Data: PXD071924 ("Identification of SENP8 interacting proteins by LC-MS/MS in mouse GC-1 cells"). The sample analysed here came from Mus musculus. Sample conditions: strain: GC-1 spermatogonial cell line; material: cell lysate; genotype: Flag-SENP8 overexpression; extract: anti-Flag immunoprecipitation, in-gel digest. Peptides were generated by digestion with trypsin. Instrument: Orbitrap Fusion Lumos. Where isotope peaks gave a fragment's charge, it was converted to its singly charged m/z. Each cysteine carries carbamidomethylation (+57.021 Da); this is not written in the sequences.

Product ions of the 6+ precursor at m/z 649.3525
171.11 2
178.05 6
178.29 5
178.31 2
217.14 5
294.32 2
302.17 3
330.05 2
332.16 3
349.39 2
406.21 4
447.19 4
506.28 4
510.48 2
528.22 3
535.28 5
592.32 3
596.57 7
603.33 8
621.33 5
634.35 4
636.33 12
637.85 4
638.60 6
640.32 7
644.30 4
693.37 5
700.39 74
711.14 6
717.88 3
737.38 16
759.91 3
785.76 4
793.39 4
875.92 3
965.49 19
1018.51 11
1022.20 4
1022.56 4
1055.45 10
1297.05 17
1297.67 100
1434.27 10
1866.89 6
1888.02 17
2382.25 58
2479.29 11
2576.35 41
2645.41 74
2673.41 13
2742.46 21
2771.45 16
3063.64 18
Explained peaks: 171.11 is b2 | 302.17 is y5²⁺ | 406.21 is y7-NH3²⁺ | 506.28 is y4 | 603.33 is y5 | 700.39 is y6 | 1434.27 is b27²⁺ | 2382.25 is b22 | 2479.29 is b23 | 2576.35 is b24 | 2645.41 is a25 | 2673.41 is b25 | 3063.64 is b29
Proposed sequence: GLLVDRPSETKAEEQGAPRPLHPPPPPPVQPPPHPR
Match probability: 90%
Close rivals: none
PTMs: none; Chemical formula: C175H276N52O49; Calculated monoisotopic mass: 3890.0704 Da; Intensity explained: 47%; Cleavages seen: 10 of 35; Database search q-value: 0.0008; Protein: Apoptotic chromatin condensation inducer in the nucleus (Acin1, Q9JIX8); Residues: 1096-1131; Precursor neutral mass: 3890.071 Da; Order not fixed by the main ion series: G1-L2, L3-H22, P28-V29, P33-R36